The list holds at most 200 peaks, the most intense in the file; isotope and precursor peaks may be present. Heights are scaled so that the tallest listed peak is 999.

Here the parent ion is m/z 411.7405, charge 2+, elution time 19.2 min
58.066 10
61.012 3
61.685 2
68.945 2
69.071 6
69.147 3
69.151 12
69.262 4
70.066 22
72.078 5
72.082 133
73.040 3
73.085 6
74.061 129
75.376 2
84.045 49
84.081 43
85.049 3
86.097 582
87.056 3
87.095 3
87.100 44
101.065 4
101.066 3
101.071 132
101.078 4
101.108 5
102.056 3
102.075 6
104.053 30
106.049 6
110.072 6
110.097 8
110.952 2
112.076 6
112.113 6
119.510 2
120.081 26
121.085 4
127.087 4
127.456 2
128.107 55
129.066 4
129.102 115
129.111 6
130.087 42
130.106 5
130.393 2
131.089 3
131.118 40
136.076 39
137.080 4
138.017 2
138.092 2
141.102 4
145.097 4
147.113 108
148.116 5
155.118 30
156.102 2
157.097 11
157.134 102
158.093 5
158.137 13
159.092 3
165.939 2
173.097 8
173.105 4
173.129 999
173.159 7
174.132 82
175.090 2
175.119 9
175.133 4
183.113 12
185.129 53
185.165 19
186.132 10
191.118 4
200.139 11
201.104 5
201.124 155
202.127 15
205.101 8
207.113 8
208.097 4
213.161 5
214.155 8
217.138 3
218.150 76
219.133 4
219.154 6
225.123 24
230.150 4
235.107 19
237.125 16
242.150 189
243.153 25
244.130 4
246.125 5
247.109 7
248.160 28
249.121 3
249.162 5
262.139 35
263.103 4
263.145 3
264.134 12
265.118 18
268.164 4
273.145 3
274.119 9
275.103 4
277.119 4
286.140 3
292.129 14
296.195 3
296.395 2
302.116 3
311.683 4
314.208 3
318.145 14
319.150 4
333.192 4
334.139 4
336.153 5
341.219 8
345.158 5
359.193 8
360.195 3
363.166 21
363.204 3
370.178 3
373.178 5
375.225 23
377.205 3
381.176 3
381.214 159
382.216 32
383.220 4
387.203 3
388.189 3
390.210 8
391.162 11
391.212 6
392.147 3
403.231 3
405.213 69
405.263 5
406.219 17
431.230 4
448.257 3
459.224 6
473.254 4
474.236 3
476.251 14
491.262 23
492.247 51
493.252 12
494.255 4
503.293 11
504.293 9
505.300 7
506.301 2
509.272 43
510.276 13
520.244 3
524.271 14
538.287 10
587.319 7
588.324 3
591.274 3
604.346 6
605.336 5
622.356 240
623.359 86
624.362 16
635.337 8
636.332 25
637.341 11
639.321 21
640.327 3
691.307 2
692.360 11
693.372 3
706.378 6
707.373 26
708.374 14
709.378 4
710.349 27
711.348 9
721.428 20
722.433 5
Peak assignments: 147.113 -> y1+, 218.150 -> y2+, 381.214 -> y3+, 509.272 -> y4+, 622.356 -> y5+, 311.683 -> y5++, 721.428 -> y6+, 201.124 -> b2+, 314.208 -> b3+, 129.102 -> y1-H2O+, 130.087 -> y1-NH3+, 200.139 -> y2-H2O+, 363.204 -> y3-H2O+, 491.262 -> y4-H2O+, 492.247 -> y4-NH3+, 183.113 -> b2-H2O+, 296.195 -> b3-H2O+, 587.319 -> b5-H2O+, 74.061 -> a1+, 173.129 -> a2+, 403.231 -> parent-NH3++, 185.165 -> int(VL-CO), 207.113 -> int(YA-CO), 213.161 -> int(VL), 214.155 -> int(LQ-CO), 235.107 -> int(YA), 242.150 -> int(LQ), 264.134 -> int(QY-CO), 292.129 -> int(QY), 341.219 -> int(VLQ), 363.166 -> int(QYA), 405.213 -> int(LQY), 476.251 -> int(LQYA), 72.082 -> immonium V, 84.045 -> immonium Q-NH3, 84.081 -> immonium K-NH3, 86.097 -> immonium L/I, 101.071 -> immonium Q, 101.108 -> immonium K, 136.076 -> immonium Y, 73.085 -> immonium V M+1, 85.049 -> immonium Q-NH3 M+1, 87.100 -> immonium L/I M+1, 130.106 -> y1-H2O+ M+1, 131.089 -> y1-NH3+ M+1, 137.080 -> immonium Y M+1, 148.116 -> y1+ M+1, 174.132 -> a2+ M+1, 202.127 -> b2+ M+1, 219.154 -> y2+ M+1, 243.153 -> int(LQ) M+1, 382.216 -> y3+ M+1, 383.220 -> y3+ M+2, 406.219 -> int(LQY) M+1, 493.252 -> y4-NH3+ M+1, 494.255 -> y4-NH3+ M+2, 510.276 -> y4+ M+1, 588.324 -> b5-H2O+ M+1, 623.359 -> y5+ M+1, 624.362 -> y5+ M+2, 722.433 -> y6+ M+1
Top candidate: TVLQYAK (secure, 99%)
Chemical formula: C38H63N9O11 | Mass error: +2.1 ppm | Share of listed intensity explained: 77% | Order not fixed by the main ion series: none

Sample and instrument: Digested with trypsin. Fragmentation | HCD.